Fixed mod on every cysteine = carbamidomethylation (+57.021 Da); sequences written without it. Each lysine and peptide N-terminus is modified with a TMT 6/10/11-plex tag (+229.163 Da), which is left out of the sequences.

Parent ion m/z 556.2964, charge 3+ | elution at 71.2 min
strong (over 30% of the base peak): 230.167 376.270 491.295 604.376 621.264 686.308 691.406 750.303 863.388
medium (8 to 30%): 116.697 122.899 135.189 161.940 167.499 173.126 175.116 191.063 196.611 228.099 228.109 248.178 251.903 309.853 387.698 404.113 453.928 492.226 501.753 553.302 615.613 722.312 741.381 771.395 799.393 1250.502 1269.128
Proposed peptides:
#1 DM[Oxidation]EELLSLDK (prob. 0.99)
Modified residues: oxidation on M2
Marked peaks: y1+ (376.270), y2+ (491.295), y3+ (604.376), y4+ (691.406), b2+ (492.226), b3+ (621.264), b4+ (750.303), b5+ (863.388), b4-CH4SO+ (686.308), b5-CH4SO+ (799.393), a4+ (722.312), tag ion (230.167)

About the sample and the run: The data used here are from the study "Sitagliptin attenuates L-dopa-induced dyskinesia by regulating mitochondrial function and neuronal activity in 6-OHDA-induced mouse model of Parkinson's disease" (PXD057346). The sample is from Mus musculus. The peptides result from digestion with trypsin. For these measurements the instrument was Orbitrap Exploris 240 and fragmentation was done by HCD.